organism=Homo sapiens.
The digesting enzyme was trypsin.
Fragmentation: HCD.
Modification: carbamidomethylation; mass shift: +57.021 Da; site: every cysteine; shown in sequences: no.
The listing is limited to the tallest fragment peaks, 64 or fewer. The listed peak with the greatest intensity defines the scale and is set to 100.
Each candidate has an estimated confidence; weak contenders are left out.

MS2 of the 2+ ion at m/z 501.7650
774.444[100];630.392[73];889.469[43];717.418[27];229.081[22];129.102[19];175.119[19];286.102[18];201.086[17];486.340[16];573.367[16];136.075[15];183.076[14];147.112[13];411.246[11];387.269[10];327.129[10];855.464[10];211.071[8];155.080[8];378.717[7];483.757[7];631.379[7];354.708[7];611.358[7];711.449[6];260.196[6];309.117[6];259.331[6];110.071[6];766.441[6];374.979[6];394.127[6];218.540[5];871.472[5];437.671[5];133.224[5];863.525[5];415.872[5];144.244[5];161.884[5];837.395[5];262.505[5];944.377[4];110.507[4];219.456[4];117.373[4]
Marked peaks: 175.119: y_1 | 387.269: y_3 | 486.340: y_4 | 573.367: y_5 | 630.392: y_6 | 717.418: y_7 | 774.444: y_8 | 889.469: y_9 | 229.081: b_2 | 286.102: b_3 | 378.717: y_8-H2O(2+) | 871.472: y_9-H2O | 211.071: b_2-H2O | 201.086: a_2
Ranked matches:
1. [+42.0106]-ADGSGSVVLR (confident, 99%)
Mods: acetylation on the N-terminus | Precursor mass error: +1.3 ppm | Matched intensity: 62% | Protein: Prolow-density lipoprotein receptor-related protein 1 (LRP1, Q07954) | Position in protein: 1815-1824 | Taxon: Homo sapiens | Neutral mass: 1001.515 Da